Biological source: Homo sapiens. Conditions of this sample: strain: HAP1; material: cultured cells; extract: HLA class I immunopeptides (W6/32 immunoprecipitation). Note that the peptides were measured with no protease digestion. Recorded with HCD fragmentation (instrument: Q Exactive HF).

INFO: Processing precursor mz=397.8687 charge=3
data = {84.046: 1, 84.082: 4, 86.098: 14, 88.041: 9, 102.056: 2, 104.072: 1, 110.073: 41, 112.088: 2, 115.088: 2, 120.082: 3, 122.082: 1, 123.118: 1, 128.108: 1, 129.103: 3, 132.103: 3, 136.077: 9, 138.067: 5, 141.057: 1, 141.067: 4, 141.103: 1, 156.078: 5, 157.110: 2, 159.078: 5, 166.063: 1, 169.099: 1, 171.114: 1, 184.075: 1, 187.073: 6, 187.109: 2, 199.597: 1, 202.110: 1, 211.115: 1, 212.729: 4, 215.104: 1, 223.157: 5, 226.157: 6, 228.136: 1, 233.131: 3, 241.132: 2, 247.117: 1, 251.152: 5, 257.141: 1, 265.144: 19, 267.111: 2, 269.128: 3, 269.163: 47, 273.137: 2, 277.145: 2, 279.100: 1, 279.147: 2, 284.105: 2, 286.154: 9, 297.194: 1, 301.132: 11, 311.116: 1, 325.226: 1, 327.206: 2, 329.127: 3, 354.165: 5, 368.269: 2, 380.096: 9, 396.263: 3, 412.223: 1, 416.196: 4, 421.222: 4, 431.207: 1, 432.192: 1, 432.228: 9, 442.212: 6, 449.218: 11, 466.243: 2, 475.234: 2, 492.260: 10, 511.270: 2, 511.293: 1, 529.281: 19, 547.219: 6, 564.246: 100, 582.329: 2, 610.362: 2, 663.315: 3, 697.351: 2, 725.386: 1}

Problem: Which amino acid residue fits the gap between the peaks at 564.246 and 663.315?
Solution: A residue mass of 99.068, that of valine (V), matches the observed gap of 99.069.

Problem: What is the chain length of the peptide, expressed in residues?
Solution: Its length is 9 residues.

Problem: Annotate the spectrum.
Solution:
mz,ion
132.103,y1 +I
269.163,y2 +H
432.228,y3 +Y
529.281,y4 +P
265.144,y4²⁺
286.154,b2 +RE
449.218,b3 +Y
564.246,b4 +D
663.315,b5 +V
251.152,y2-H2O
511.270,y4-H2O
269.128,b2-NH3
431.207,b3-H2O
432.192,b3-NH3
547.219,b4-NH3
421.222,a3
187.109,int. DV-CO
215.104,int. DV
273.137,int. YH-CO
279.100,int. YD
301.132,int. YH
84.046,immonium E-H2O
86.098,immonium L/I
88.041,immonium D
102.056,immonium E
110.073,immonium H
112.088,immonium R-NH3
136.077,immonium Y

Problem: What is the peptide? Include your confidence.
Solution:
  REYDVPYHI | 99%

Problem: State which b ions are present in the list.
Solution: b2, b3, b4 and b5.

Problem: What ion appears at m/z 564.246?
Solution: m/z 564.246 is identified as b4, representing the first 4 residues (REYD), charge 1+.